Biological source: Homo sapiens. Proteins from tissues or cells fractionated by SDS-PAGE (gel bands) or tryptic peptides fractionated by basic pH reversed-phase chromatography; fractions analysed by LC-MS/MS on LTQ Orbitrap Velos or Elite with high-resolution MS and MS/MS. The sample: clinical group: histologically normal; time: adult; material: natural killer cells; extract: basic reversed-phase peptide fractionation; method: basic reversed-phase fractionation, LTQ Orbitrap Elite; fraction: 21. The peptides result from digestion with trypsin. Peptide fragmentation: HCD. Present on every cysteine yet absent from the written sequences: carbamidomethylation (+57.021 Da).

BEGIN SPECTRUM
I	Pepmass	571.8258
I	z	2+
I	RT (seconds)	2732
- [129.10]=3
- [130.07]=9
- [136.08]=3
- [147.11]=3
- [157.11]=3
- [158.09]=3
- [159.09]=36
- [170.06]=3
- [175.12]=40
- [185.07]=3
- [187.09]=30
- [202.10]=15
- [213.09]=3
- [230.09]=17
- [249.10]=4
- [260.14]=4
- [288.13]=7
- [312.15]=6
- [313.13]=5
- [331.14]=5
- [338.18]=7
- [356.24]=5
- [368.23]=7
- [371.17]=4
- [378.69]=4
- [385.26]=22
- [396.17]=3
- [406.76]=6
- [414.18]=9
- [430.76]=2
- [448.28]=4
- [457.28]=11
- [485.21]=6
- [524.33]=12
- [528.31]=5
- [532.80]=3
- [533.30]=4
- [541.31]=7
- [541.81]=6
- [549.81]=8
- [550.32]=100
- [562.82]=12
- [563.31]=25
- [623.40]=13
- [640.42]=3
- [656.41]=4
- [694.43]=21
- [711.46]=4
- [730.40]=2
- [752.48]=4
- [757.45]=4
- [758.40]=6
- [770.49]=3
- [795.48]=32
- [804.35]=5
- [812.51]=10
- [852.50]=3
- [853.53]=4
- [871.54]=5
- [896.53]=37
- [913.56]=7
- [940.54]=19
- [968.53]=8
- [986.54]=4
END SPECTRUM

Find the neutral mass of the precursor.
Neutral mass: 1141.637 Da; formula: (m/z − 1.00728) × 2.

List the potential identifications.
* [Carbamyl]-WTTAVRPLR (0.99)

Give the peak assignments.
{"175.12": "y1", "896.53": "y8-NH3", "159.09": "Imm-W", "795.48": "y7-NH3", "563.31": "parent-NH3++", "385.26": "y3", "694.43": "y6-NH3", "940.54": "a8", "230.09": "b1", "202.10": "a1", "623.40": "y5-NH3", "524.33": "y4-NH3", "562.82": "parent-H2O++", "457.28": "y8++", "812.51": "y7", "414.18": "b3-H2O", "968.53": "b8", "913.56": "y8", "368.23": "y3-NH3", "758.40": "b6", "406.76": "y7++", "485.21": "b4-H2O", "356.24": "y6++", "313.13": "b2-H2O", "331.14": "b2", "711.46": "y6", "448.28": "y8-H2O++", "158.09": "y1-NH3", "640.42": "y5", "157.11": "y1-H2O", "730.40": "a6"}

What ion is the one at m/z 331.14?
m/z 331.14 is identified as b2, representing the first 2 residues (WT), charge 1+.